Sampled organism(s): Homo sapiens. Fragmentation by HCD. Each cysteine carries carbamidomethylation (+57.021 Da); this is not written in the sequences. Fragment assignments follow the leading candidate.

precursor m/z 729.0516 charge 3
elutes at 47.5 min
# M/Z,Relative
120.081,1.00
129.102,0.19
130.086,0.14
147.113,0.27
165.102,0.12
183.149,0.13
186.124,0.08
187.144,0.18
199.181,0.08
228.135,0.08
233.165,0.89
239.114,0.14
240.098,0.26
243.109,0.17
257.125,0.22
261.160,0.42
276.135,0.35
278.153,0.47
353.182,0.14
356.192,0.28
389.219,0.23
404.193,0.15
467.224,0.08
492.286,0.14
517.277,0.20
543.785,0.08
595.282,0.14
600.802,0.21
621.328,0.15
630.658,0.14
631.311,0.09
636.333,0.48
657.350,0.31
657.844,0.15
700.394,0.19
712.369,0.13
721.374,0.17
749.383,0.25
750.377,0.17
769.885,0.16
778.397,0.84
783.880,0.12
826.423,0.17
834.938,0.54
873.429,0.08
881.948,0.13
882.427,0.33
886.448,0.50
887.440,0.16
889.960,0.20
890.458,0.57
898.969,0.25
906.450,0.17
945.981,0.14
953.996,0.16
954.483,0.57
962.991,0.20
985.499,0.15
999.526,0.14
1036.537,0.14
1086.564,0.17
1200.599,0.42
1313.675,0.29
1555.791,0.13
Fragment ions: {"y1": 147.113, "y2": 278.153, "y4": 492.286, "y5": 621.328, "y6": 749.383, "y7": 886.448, "y8": 999.526, "y9": 1086.564, "y9(2+)": 543.785, "y10": 1200.599, "y10(2+)": 600.802, "y11": 1313.675, "y11(2+)": 657.350, "y12(2+)": 721.374, "y13": 1555.791, "y13(2+)": 778.397, "y14(2+)": 834.938, "y15(2+)": 898.969, "y16(2+)": 962.991, "y17(2+)": 1036.537, "b2": 261.160, "b3": 389.219, "b4": 517.277, "y1-H2O": 129.102, "y1-NH3": 130.086, "y12-H2O(2+)": 712.369, "y13-NH3(2+)": 769.885, "y14-NH3(2+)": 826.423, "y15-H2O(2+)": 889.960, "y15-NH3(2+)": 890.458, "y16-H2O(2+)": 953.996, "b16-NH3(2+)": 945.981, "a2": 233.165, "LN internal": 228.135, "NQ internal": 243.109, "QQ internal": 257.125, "FQ internal": 276.135, "QLN internal": 356.192, "FQQ internal": 404.193, "Imm-F": 120.081}
Sequence: IFQQLNQLNSLHQETIMK
Match probability: 99%
Molecular formula: C96H157N27O29S; Calculated mass: 2184.1361 Da; Bond coverage: 16 of 17; From protein: COMM domain-containing protein 8 (COMMD8, Q9NX08); Position in protein: 75-92; Organism: Homo sapiens; Neutral mass: 2184.133 Da; Order not shown by the fragments: T15-I16